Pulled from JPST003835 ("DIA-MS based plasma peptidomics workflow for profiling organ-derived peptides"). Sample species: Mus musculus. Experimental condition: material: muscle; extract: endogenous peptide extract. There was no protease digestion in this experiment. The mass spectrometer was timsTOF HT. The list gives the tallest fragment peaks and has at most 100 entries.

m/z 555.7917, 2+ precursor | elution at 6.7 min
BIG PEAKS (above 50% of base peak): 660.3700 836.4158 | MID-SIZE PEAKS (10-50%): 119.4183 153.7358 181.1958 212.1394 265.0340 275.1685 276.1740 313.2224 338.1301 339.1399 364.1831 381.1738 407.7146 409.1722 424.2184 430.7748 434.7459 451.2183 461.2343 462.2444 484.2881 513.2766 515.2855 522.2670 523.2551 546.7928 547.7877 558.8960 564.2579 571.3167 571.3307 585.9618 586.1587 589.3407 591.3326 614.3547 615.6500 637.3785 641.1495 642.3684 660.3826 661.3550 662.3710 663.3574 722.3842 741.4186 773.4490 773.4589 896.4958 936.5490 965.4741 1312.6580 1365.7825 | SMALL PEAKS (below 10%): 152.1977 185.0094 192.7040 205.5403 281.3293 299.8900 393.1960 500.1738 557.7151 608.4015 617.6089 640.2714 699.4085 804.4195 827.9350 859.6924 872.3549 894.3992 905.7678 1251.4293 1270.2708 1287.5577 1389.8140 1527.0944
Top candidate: SSYLAKADQK
Match probability: 95%
Theoretical neutral mass: 1109.5717 Da; Mass error: -2.6 ppm; Explained intensity: 30%; Cleavages seen: 5 of 9; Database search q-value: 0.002; Protein match: Troponin T, fast skeletal muscle (Tnnt3, Q9QZ47); Location: 169-178; Species: Mus musculus; Precursor neutral mass: 1109.569 Da; Order not shown by the fragments: S1-Y3, A7-D8, Q9-K10
Fragment ions:
mz,ion
275.1685,y2
313.2224,internal LAK
338.1301,b3
364.1831,internal SYL
451.2183,b4
461.2343,y4
546.7928,p-H2O(2+)
571.3167,y5-H2O
589.3407,y5
642.3684,y6-H2O
660.3700,y6
773.4490,y7
836.4158,b8